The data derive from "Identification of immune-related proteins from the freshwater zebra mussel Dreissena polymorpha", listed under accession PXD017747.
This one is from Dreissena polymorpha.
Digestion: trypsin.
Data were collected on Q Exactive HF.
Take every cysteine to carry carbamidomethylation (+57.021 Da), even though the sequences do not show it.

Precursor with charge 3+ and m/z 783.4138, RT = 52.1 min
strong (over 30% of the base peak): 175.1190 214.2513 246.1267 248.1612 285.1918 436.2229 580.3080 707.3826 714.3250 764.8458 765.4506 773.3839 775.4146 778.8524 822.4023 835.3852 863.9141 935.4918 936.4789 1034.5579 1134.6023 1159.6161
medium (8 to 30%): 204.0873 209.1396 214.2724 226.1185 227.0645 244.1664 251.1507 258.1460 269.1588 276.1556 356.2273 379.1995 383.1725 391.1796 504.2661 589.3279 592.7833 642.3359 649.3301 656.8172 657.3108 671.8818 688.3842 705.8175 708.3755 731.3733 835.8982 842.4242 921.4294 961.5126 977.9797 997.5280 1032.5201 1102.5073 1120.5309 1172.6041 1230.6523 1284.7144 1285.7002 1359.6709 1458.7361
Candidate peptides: {"IK[Carbamyl]ADKDNHVLHVIDTGIGMTK": 0.80, "[Carbamyl]-IKADKDNHVLHVIDTGIGMTK": 0.05}
The site of the modification is ambiguous.
Source protein: Histidine kinase/HSP90-like ATPase domain-containing protein (DPMN_005153, A0A9D4MS56); Taxon: Dreissena polymorpha
Assignments for the leading candidate: [(248.1612, "y2"), (285.1918, "b2"), (356.2273, "b3"), (379.1995, "y3"), (436.2229, "y4"), (580.3080, "b10-H2O^2+"), (589.3279, "b10^2+"), (649.3301, "b11-NH3^2+"), (707.3826, "y7"), (822.4023, "y8"), (935.4918, "y9"), (1032.5201, "y19^2+"), (1034.5579, "y10"), (1159.6161, "b10-H2O"), (1284.7144, "y12")]